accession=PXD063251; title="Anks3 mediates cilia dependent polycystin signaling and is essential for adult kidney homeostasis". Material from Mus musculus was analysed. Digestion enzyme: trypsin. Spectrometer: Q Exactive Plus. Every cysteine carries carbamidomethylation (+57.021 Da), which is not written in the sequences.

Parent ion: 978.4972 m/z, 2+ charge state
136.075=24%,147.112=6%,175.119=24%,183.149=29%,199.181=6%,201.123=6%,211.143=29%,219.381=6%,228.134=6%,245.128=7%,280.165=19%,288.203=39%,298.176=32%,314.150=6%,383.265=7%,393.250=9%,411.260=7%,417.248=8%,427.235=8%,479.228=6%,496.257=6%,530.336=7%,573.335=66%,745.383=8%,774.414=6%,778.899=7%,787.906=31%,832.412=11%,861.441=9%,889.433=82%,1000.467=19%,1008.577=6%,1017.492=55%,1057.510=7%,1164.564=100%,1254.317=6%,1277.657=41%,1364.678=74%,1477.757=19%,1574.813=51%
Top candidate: FSFPLSLFQGSGDGVEIR (prob. 99%)
Modified residues: none
Calculated mass: 1954.9789 Da
Precursor mass error: +0.5 ppm
Cleavages seen: 14 of 17
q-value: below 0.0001
Protein match: Translation initiation factor eIF2B subunit epsilon (Eif2b5, Q8CHW4)
Location: 220-237
Taxon: Mus musculus
Interpreted peaks: 175.119 y1+; 183.149 internal PL-CO; 201.123 internal LS; 211.143 internal PL; 245.128 internal FP; 280.165 internal PLS-H2O; 288.203 y2+; 298.176 internal PLS; 411.260 internal PLSL; 417.248 y3+; 479.228 b4+; 573.335 y5+; 745.383 y7+; 774.414 b7-H2O+; 778.899 y15-H2O++; 787.906 y15++; 832.412 y8+; 861.441 y16++; 889.433 y9+; 1000.467 y10-NH3+; 1017.492 y10+; 1164.564 y11+; 1277.657 y12+; 1364.678 y13+; 1477.757 y14+; 1574.813 y15+